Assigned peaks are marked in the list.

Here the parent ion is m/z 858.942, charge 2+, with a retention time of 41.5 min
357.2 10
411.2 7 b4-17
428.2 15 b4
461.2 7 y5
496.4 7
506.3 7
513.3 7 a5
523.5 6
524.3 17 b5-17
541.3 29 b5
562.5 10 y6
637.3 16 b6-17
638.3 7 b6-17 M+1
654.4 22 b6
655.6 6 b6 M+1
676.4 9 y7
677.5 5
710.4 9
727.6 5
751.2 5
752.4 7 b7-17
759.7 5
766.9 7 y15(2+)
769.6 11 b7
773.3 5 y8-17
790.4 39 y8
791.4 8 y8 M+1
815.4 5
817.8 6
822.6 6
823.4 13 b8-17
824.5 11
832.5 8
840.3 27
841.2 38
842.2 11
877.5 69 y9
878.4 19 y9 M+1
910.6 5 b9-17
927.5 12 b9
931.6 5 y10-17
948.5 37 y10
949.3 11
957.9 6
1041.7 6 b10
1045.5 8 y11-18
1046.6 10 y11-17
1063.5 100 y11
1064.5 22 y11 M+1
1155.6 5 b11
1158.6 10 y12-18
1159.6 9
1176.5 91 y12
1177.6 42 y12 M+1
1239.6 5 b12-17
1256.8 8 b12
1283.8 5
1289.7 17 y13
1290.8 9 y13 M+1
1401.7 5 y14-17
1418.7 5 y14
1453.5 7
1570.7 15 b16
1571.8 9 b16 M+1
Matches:
1. LANEIIDASNNTGSAVK	99%
Modified residues: none
Monoisotopic mass: 1715.8690 Da
Bond coverage: 12 of 16
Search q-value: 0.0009
Observed mass: 1715.869 Da
Stretches of unproven order: L1-A2, G13-V16

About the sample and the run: The digestion used trypsin. Instrument = LTQ Orbitrap Velos; fragmentation = CID. Fragment tolerance: 0.5 m/z.